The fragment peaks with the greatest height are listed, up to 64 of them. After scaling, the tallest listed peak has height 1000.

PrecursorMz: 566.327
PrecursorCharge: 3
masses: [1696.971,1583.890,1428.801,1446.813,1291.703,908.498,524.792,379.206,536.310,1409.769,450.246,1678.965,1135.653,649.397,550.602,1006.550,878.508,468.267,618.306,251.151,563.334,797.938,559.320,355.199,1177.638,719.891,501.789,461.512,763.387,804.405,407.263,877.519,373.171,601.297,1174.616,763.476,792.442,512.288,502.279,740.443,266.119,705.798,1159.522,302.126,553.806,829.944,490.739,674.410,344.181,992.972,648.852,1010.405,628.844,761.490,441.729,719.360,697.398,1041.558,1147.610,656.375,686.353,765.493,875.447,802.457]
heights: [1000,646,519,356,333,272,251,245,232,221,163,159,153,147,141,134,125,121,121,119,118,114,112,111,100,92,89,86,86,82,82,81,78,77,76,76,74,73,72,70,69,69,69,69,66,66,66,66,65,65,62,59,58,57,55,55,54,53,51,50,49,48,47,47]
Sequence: IHQALKEDILEFIK [99%]
PTMs: none
Formula: C79H129N19O22
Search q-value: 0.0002
Source protein: Cullin-5 (CUL5, Q93034)
Position in protein: 61-74
Taxon: Homo sapiens
Observed mass: 1695.959 Da
Residues the ladder does not order: D8-I9, F12-K14
Fragment assignments:
1696.971 parent
1583.890 y13
1428.801 y12-H2O
1446.813 y12
524.792 b9^2
379.206 b3
536.310 y4
450.246 b4
649.397 y5
1006.550 y8
251.151 b2
563.334 b5
559.320 y9-NH3^2
407.263 y3
877.519 y7
373.171 int(KED)
792.442 y13^2
674.410 b6-NH3
802.457 b7-H2O

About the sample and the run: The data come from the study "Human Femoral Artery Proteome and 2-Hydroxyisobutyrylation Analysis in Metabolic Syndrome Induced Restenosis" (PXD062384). Source organism: Homo sapiens. Proteolytic enzyme: trypsin. The instrument in this experiment was timsTOF Pro. Processing: isotope clusters collapsed and converted to charge 1; other peaks left as measured.